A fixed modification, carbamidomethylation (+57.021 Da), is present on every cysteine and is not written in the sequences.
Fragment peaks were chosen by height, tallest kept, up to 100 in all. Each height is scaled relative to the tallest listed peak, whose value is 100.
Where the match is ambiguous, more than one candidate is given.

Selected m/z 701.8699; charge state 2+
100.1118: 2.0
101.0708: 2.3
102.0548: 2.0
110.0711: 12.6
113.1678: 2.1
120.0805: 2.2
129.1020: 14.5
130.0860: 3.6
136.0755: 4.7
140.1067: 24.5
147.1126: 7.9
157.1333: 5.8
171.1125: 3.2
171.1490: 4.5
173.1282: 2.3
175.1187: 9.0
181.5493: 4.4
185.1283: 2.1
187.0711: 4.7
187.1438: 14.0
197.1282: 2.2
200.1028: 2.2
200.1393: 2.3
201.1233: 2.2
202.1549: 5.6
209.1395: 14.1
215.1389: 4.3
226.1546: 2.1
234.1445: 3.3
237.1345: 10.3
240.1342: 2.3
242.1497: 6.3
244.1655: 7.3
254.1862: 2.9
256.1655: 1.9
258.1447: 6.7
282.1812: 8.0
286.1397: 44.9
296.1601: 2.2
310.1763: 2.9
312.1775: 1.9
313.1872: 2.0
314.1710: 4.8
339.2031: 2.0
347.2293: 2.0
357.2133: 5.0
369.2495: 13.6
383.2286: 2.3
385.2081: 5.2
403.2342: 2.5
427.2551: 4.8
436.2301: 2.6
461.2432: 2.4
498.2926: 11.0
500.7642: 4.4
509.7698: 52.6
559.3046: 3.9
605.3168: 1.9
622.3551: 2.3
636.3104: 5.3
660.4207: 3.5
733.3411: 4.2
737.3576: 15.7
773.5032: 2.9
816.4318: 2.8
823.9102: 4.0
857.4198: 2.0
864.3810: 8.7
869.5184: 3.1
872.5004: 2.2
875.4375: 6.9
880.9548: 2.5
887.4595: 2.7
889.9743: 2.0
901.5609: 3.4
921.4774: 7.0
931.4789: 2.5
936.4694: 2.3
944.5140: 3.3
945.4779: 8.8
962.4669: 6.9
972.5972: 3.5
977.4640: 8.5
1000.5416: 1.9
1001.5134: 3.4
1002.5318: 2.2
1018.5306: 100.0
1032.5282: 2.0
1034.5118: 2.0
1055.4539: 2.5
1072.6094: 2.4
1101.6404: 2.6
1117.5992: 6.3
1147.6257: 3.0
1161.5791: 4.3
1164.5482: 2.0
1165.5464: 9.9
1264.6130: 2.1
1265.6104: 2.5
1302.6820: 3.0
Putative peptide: ADVVPK[Propionyl]TAENFR
Assignment confidence: 90%
PTMs: propionylation on K6
Calculated monoisotopic mass: 1401.7252 Da
Explained intensity: 46%
Cleavages seen: 8 of 11
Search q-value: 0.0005
Residues the ladder does not order: A1-D2, A8-E9, N10-F11
Fragment ions:
imm. E: 102.05
imm. F: 120.08
y1: 175.12
b2: 187.07
int. VP: 197.13
int. PK[Propionyl]-CO: 254.19
a3: 258.14
int. PK[Propionyl]: 282.18
b3: 286.14
int. DVV: 314.17
a4: 357.21
int. PK[Propionyl]T: 383.23
b4: 385.21
y3: 436.23
y7^2: 461.24
y8-H2O^2: 500.76
y8^2: 509.77
y9^2: 559.30
y5: 636.31
y6: 737.36
y7: 921.48
y8-NH3: 1001.51
y8: 1018.53
y9: 1117.60

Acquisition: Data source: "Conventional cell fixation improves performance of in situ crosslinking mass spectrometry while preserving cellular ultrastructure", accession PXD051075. Species in the dataset: Escherichia coli and Homo sapiens. Experimental condition: strain: A549; material: cells; treatment: 4% formaldehyde fixation; dose: 1 mM labeling reagent; time: 30 min labeling; medium: Ham's F-12K with 10% FBS. Digestion was done with trypsin. For these measurements the instrument was Orbitrap Eclipse and fragmentation was done by HCD.